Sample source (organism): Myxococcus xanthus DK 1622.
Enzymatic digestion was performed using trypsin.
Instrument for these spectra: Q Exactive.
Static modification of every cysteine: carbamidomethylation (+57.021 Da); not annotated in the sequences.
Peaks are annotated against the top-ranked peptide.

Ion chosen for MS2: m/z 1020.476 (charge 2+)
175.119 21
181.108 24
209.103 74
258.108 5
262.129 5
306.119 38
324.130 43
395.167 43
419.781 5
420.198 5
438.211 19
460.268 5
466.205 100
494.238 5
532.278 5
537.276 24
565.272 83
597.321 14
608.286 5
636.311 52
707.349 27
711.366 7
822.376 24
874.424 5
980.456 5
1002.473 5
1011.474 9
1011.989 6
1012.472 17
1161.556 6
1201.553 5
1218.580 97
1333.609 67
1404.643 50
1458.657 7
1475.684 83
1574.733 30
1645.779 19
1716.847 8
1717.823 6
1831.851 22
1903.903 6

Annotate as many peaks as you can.
y1 +R at 175.119 | y3 +WV at 460.268 | y4 +H at 597.321 | y5 +N at 711.366 | y6 +Y at 874.424 | y8 +TW at 1161.556 | y9 +G at 1218.580 | y10 +N(+0.98) at 1333.609 | y11 +A at 1404.643 | y12 +A at 1475.684 | y13 +V at 1574.733 | y14 +A at 1645.779 | y16 +DA at 1831.851 | b2 +HA at 209.103 | b3 +D at 324.130 | b4 +A at 395.167 | b5 +A at 466.205 | b6 +V at 565.272 | b7 +A at 636.311 | b8 +A at 707.349 | b9 +N(+0.98) at 822.376 | y9-NH3 at 1201.553 | y12-NH3 at 1458.657 | b3-H2O at 306.119 | a2 at 181.108 | a5 at 438.211 | a6 at 537.276 | parent-H2O++ at 1011.474 | ADA internal at 258.108

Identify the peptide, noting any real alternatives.
HADAAVAAN(+0.98)GTWYNHWVR
Est. probability: 99%

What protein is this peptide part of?
DUF2911 domain-containing protein (MXAN_6196, Q1CZ46), residues 221 to 238.